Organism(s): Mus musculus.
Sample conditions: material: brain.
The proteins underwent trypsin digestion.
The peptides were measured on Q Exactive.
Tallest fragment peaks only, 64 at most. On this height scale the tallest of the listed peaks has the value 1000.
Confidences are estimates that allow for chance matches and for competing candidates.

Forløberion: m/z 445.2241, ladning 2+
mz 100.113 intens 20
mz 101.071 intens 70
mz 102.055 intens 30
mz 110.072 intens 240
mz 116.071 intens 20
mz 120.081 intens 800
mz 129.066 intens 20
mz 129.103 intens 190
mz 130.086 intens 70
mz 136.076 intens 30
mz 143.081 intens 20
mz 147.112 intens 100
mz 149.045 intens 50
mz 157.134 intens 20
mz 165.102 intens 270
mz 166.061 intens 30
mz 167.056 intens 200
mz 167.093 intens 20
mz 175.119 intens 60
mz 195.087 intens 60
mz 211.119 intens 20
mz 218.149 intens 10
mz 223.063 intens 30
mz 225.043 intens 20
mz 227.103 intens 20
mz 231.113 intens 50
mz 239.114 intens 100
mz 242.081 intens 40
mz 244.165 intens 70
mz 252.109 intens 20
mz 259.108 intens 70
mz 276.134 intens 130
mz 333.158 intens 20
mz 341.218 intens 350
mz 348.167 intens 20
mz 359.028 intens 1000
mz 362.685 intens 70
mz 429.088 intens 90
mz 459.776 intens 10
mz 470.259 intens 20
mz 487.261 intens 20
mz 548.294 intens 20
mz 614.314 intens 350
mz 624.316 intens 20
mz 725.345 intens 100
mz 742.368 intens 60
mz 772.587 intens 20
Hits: {"FQGSEPPK": "secure"}
Modifications: none | Formula: C40H60N10O13 | Theoretical neutral mass: 888.4341 Da | Precursor mass error: -0.5 ppm | Explained intensity: 50% | Protein: Gamma-aminobutyric acid type B receptor subunit 2 (Gabbr2, Q80T41) | Position in protein: 457-464 | Protein's organism: Mus musculus | Observed mass: 888.434 Da
Annotation: y1 = 147.112; y2 = 244.165; y3 = 341.218; y4 = 470.259; y6 = 614.314; y7 = 742.368; b2 = 276.134; b3 = 333.158; y1-H2O = 129.103; y1-NH3 = 130.086; y7-NH3 = 725.345; y7-H2O²⁺ = 362.685; b2-NH3 = 259.108; int EP = 227.103; imm. Q = 101.071; imm. E = 102.055; imm. F = 120.081